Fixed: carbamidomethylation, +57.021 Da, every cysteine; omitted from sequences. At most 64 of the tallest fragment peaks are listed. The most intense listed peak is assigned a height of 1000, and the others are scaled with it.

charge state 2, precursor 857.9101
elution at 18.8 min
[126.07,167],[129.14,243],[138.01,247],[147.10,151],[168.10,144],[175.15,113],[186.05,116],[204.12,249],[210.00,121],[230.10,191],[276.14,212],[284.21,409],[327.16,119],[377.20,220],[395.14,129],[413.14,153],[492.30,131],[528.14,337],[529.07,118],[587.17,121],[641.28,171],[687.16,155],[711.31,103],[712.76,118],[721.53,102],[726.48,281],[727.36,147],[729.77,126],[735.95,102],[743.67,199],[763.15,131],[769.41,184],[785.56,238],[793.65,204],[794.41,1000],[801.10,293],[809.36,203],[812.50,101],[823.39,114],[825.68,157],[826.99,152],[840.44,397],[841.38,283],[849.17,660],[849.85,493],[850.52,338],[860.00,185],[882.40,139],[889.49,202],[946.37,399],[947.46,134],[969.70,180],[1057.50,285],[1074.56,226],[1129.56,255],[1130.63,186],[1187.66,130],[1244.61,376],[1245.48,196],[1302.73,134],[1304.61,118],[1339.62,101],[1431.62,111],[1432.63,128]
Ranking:
  PGEEDIQGPTKADTEK	99%
Chemical formula: C71H115N19O30 | Monoisotopic mass: 1713.8057 Da | Mass error: -0.0 ppm | Explained intensity: 40% | Cleavages seen: 10 of 15 | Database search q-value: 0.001 | Precursor neutral mass: 1713.806 Da
Identified fragments:
129.14 y1-H2O
147.10 y1
276.14 y2
284.21 b3
377.20 y3
395.14 b4-H2O
413.14 b4
492.30 y4
528.14 b5
529.07 b5 isotope
641.28 b6
769.41 b7
809.36 b8-NH3 or y15 2+
849.17 p-H2O 2+
849.85 p-NH3 2+
889.49 y8
946.37 y9
947.46 y9 isotope
1057.50 y10-NH3
1074.56 y10
1187.66 y11
1302.73 y12
1431.62 y13

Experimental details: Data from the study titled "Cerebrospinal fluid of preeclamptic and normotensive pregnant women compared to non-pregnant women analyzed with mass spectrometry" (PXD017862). The sample was sourced from Homo sapiens. The sample: material: cerebrospinal fluid. Digestion: trypsin. Spectra from Orbitrap Fusion Lumos, fragmentation method HCD. The fragment scans are low resolution (about ±0.5 m/z).